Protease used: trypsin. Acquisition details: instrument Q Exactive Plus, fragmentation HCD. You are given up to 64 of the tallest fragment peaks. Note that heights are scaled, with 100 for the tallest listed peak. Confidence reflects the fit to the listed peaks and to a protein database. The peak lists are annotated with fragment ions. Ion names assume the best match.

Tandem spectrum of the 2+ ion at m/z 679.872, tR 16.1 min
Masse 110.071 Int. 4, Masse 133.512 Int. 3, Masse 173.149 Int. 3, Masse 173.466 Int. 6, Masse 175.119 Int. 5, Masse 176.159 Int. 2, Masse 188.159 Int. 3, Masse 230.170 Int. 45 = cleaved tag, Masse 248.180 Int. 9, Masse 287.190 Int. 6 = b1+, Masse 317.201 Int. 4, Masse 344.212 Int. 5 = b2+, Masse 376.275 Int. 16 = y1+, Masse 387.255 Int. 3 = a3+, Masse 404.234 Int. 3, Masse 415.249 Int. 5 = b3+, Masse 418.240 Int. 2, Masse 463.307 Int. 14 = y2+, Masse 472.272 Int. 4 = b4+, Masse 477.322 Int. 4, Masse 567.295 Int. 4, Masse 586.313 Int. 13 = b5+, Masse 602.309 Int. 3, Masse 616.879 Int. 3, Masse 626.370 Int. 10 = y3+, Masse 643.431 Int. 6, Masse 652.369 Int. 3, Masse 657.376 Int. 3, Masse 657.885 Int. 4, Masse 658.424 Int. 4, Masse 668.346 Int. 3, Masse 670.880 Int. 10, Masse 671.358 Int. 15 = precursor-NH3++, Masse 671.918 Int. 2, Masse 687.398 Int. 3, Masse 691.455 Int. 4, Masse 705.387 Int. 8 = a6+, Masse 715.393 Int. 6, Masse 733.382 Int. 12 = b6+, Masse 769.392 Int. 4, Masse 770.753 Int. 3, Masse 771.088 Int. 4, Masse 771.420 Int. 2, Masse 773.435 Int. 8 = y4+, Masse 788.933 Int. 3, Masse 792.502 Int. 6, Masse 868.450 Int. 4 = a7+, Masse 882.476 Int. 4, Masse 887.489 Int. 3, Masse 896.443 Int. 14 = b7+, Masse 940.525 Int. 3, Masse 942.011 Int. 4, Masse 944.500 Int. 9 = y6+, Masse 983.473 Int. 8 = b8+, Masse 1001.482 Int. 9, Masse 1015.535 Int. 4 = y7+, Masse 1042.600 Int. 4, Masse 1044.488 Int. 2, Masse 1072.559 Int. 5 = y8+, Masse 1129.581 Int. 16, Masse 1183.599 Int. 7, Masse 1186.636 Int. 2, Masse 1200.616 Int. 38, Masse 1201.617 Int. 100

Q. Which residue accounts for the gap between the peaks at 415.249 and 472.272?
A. Gap: 57.023 | Match: glycine (G) | Residue mass: 57.021

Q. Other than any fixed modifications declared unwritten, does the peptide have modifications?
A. Affirmative: a TMT 6/10/11-plex tag on the N-terminus and a TMT 6/10/11-plex tag on K9.

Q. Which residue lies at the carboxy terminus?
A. Lysine (K).

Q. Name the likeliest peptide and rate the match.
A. {"(+229.16)-GGAGNFYSK(+229.16)": 0.99}

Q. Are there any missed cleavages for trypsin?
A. The peptide contains none.